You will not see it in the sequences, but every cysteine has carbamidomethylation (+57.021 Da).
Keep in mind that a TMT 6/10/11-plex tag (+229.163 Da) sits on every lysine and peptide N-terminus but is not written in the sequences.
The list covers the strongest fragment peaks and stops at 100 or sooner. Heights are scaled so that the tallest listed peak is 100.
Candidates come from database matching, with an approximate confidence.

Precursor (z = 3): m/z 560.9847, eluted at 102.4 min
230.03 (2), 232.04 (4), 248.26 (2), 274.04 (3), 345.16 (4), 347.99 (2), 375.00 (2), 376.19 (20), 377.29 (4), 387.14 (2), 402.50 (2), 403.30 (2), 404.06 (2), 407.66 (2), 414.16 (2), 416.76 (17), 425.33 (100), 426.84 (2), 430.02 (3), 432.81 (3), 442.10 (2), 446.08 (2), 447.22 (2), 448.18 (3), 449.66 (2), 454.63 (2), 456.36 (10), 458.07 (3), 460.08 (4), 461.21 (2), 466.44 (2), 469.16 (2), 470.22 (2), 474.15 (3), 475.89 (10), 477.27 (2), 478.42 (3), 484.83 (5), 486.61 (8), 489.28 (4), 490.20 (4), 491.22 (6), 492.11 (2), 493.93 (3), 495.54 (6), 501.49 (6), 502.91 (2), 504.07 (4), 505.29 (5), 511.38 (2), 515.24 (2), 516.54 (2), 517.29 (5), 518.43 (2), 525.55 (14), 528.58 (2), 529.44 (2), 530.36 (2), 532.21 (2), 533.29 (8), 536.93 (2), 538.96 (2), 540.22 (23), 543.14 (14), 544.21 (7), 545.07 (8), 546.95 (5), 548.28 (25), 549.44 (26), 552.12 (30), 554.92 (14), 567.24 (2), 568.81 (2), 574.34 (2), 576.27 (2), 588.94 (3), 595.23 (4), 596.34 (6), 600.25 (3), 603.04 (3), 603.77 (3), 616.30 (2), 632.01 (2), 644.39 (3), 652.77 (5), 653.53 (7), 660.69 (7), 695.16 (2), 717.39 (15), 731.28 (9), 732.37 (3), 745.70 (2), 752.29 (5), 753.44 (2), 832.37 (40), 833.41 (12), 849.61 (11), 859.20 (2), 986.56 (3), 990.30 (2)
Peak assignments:
376.19	y1
491.22	y2
548.28	y3
752.29	y5
849.61	y6
425.33	y6²⁺
475.89	y7²⁺
543.14	b3
600.25	b4
731.28	b5
832.37	b6
986.56	b8
456.36	b7-H2O²⁺
554.92	precursor-H2O³⁺
377.29	y1 13C
492.11	y2 13C
732.37	b5 13C
753.44	y5 13C
833.41	b6 13C
Peptide call: SILGMTPGFGDK
Confidence: 99%
Modifications: only the fixed ones | Elemental formula: C70[13C]8H127N15[15N]2O21S | Calculated mass: 1679.9322 Da | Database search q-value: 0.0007 | Source protein: Glutamate dehydrogenase 1, mitochondrial (Glud1, P26443) | Residues: 291-302 | Measured neutral mass: 1679.932 Da | Termini: one end was not made by the enzyme | Residues the ladder does not order: S1-L3

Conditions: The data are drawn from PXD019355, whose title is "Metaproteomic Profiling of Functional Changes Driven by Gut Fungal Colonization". The analysed material came from Mus musculus. Sample conditions: material: jejunal tissue. Proteolysis: trypsin. Data were collected with CID fragmentation on Orbitrap Fusion Lumos. MS2 resolution: low (0.5 m/z tolerance).